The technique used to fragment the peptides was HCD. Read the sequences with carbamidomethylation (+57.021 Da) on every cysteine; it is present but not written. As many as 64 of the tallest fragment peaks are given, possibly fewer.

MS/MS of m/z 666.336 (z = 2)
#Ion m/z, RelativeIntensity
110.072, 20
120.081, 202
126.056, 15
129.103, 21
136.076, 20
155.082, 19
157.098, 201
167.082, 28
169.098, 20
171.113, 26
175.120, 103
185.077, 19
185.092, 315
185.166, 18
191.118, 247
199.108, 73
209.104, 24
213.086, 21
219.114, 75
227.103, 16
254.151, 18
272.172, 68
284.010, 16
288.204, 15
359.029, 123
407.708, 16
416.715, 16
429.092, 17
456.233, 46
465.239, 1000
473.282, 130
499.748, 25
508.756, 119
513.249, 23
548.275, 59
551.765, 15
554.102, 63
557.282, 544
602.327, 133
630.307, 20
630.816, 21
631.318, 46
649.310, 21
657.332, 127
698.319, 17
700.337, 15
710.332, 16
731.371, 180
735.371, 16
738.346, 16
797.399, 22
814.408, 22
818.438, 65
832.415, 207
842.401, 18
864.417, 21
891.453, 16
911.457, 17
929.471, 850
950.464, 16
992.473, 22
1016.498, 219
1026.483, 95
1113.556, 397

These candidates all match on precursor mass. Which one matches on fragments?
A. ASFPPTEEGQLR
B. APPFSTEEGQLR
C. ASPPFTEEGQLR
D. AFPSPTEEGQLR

D, AFPSPTEEGQLR. Tally of matched b and y ions: 10 for A, 9 for B, 8 for C and 15 for D.

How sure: almost certain
Peaks accounted for:
ion	m/z
y8++	465.24
y8	929.47
y10++	557.28
y10	1113.56
int PS	185.09
a2	191.12
y9	1016.50
y7	832.42
F immonium	120.08
int PS-CO	157.10
y6	731.37
y5	602.33
y4	473.28
p-H2O++	657.33
y9++	508.76
y1	175.12
b2	219.11
int PT	199.11
y10-H2O++	548.28
y8-H2O++	456.23
int PS-H2O	167.08
int PT-CO	171.11
y9-H2O++	499.75
y7-H2O	814.41
y11++	630.82
y8-H2O	911.46
y7++	416.72
y7-H2O++	407.71
y2	288.20